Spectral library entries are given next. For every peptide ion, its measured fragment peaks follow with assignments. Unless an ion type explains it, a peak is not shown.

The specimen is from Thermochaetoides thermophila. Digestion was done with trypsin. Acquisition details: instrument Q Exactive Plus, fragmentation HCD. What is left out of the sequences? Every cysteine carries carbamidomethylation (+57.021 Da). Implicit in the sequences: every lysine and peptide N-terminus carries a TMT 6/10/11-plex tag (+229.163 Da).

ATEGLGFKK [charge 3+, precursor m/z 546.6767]
```
120.080=10.8 <imm F>
230.170=100.0 <whole tag>
273.212=11.3 <a1>
301.206=24.5 <b1>
376.274=57.9 <y1>
402.254=9.5 <b2>
440.804=8.6 <y3^2>
469.313=18.0 <y4^2>
531.296=24.0 <b3>
540.673=22.2 <parent-H2O^3>
554.366=41.4 <y6^2>
588.315=13.9 <b4>
618.888=10.2 <y7^2>
631.878=12.4 <b8^2>
669.412=57.6 <y8^2>
701.404=15.7 <b5>
```
Confidence: 99%

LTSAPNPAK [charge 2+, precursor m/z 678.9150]
```
169.096=6.7 <internal-AP>
212.102=4.8 <internal-PN>
230.170=59.6 <whole tag>
315.258=15.2 <a1>
343.253=33.3 <b1>
376.275=36.2 <y1>
444.300=17.3 <b2>
447.312=5.7 <y2>
503.338=4.0 <a3>
513.320=3.7 <b3-H2O>
531.333=35.0 <b3>
544.364=55.9 <y3>
574.375=17.8 <a4>
584.357=12.2 <b4-H2O>
602.370=69.5 <b4>
641.378=3.3 <y4-NH3>
658.407=6.7 <y4>
669.913=13.3 <parent-H2O^2>
670.409=19.4 <parent-H2O^2 isotope>
755.460=100.0 <y5>
785.469=6.2 <a6>
813.465=30.2 <b6>
826.502=19.4 <y6>
913.530=21.2 <y7>
953.559=3.5 <a8>
981.557=11.3 <b8>
1014.576=40.6 <y8>
```
Confidence: 99%

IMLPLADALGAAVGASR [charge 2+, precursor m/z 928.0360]
```
175.118=5.9 <y1>
230.169=33.1 <whole tag>
315.258=20.5 <a1>
343.253=38.2 <b1>
373.182=2.0 <y4-NH3>
390.208=4.3 <y4>
397.207=2.4 <internal-PLAD>
446.299=7.0 <a2>
474.293=76.2 <b2>
489.278=1.9 <y5>
559.382=14.8 <a3>
560.314=3.7 <y6>
581.329=1.9 <internal-PLADAL>
587.377=66.4 <b3>
684.430=2.5 <b4>
688.369=9.1 <y8>
769.521=1.9 <a5>
797.514=5.4 <b5>
801.459=3.3 <y9>
868.551=3.5 <b6>
872.493=42.9 <y10>
919.030=2.3 <parent-H2O^2>
983.578=14.7 <b7>
987.525=7.8 <y11>
1054.613=5.2 <b8>
1058.554=10.5 <y12>
1167.701=4.1 <b9>
1171.640=4.4 <y13>
1224.711=3.0 <b10>
1250.677=3.5 <y14-H2O>
1251.669=3.6 <y14-NH3>
1268.693=100.0 <y14>
1295.753=2.4 <b11>
1366.802=1.9 <b12>
1381.774=19.8 <y15>
1512.815=26.1 <y16>
```
Confidence: 99%

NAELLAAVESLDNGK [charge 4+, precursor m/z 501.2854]
```
102.055=2.5 <imm E>
143.081=3.3 <internal-AA>
143.118=6.8 <internal-AV-CO>
171.113=7.3 <internal-AV>
173.128=5.0 <internal-SL-CO>
185.128=3.3 <internal-LA>
199.071=3.3 <internal-ES-H2O>
201.123=6.5 <internal-SL>
217.082=2.6 <internal-ES>
229.118=8.8 <internal-VE>
230.077=1.8 <internal-DN>
230.170=7.2 <whole tag>
242.149=5.2 <internal-AAV>
256.165=3.9 <internal-LAA>
298.139=4.2 <internal-VES-H2O>
300.155=3.1 <internal-AVE>
316.150=5.9 <internal-VES>
344.213=4.2 <b1>
371.191=2.2 <internal-AAVE>
376.275=16.1 <y1>
387.187=2.0 <internal-AVES>
387.254=2.5 <a2>
415.249=13.3 <b2>
433.296=45.0 <y2>
516.297=6.1 <a3>
530.313=11.2 <y3-NH3>
544.292=78.1 <b3>
547.339=31.6 <y3>
629.381=7.5 <a4>
639.365=2.1 <b4-H2O>
644.354=3.8 <y4-H2O>
645.340=24.8 <y4-NH3>
657.376=100.0 <b4>
662.366=37.0 <y4>
742.468=1.8 <a5>
758.424=3.2 <y5-NH3>
770.460=28.0 <b5>
775.451=7.7 <y5>
841.497=15.9 <b6>
844.471=2.8 <y6-H2O>
845.458=5.5 <y6-NH3>
862.482=13.4 <y6>
912.535=21.0 <b7>
973.514=2.9 <y7-H2O>
974.503=3.9 <y7-NH3>
991.526=5.7 <y7>
1011.603=2.5 <b8>
```
Confidence: 99%